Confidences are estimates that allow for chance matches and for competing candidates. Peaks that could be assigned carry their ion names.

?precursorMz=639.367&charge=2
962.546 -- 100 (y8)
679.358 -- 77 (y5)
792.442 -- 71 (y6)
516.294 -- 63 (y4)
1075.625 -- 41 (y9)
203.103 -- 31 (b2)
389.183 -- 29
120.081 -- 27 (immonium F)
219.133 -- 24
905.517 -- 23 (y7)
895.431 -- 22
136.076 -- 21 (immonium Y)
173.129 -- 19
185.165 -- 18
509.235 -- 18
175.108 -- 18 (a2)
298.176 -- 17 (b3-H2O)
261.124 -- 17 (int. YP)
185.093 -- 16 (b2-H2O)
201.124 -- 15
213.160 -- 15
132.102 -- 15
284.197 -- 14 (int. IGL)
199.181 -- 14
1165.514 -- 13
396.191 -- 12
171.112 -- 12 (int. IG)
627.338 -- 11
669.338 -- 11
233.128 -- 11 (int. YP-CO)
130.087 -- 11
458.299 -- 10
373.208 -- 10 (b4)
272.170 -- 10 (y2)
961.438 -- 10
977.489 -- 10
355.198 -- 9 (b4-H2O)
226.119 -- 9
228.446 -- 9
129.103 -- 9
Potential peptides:
  TTIGLLYPFPR (almost certain)
Mods: none | Explained intensity: 66% | Bond coverage: 7 of 10 | Observed mass: 1276.719 Da | Specificity: one end was not made by the enzyme

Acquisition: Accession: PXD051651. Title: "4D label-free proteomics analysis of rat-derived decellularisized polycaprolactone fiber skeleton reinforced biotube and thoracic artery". The sample was obtained from Rattus norvegicus. The sample was digested using trypsin. Instrument: Orbitrap Fusion (fragmentation by HCD).